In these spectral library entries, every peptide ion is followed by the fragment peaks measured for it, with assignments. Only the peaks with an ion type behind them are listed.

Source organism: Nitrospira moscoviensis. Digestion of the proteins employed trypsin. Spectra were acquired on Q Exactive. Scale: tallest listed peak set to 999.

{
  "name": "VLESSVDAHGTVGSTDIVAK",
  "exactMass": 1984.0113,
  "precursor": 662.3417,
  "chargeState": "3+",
  "msms": [[147.112,175,"y1+"],[185.164,999,"a2+"],[200.139,50,"y2-H2O+"],[201.122,89,"y2-NH3+"],[213.159,452,"b2+"],[218.149,280,"y2+"],[304.114,51,"int ESS"],[317.217,130,"y3+"],[430.301,98,"y4+"],[589.289,68,"b12-H2O++"],[592.819,84,"y12++"],[628.336,84,"y13++"],[778.900,56,"y16++"],[790.430,131,"y8+"],[822.417,89,"y17++"],[886.937,65,"y18++"],[889.502,66,"y9+"],[990.543,61,"y10+"],[1047.564,178,"y11+"]]
}
P(correct): 99%

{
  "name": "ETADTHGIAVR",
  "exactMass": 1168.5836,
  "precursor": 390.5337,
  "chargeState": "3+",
  "msms": [[84.045,366,"imm E-H2O"],[86.097,300,"imm L/I"],[102.055,152,"a1+"],[110.071,608,"imm H"],[112.087,48,"imm R-NH3"],[143.117,55,"int GI-CO"],[158.092,96,"y1-NH3+"],[167.092,69,"int HG-CO"],[171.112,70,"int GI"],[175.118,472,"y1+"],[187.070,83,"int AD"],[195.087,125,"int HG"],[213.085,140,"b2-H2O+"],[239.113,159,"int TH"],[242.150,48,"int GIA"],[274.185,49,"y2+"],[326.696,673,"y6++"],[345.223,222,"y3+"],[377.219,320,"y7++"],[425.727,94,"y8-H2O++"],[426.220,47,"y8-NH3++"],[434.734,221,"y8++"],[458.303,112,"y4+"],[470.252,184,"y9++"],[515.327,999,"y5+"],[652.383,110,"y6+"]]
}
P(correct): 99%

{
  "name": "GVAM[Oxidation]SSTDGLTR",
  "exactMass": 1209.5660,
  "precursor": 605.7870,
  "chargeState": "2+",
  "msms": [[86.097,276,"imm L/I"],[129.102,892,"a2+"],[157.096,671,"b2+"],[157.108,117,"y1-H2O+"],[175.118,279,"y1+"],[200.138,72,"a3+"],[219.079,231,"int AM[Oxidation]"],[228.133,653,"b3+"],[235.074,90,"int M[Oxidation]S"],[276.165,131,"y2+"],[446.270,453,"y4+"],[561.298,124,"y5+"],[662.340,254,"y6+"],[749.374,410,"y7+"],[818.389,219,"y8-H2O+"],[836.402,999,"y8+"],[919.436,170,"y9-CH4SO+"]]
}
P(correct): 99%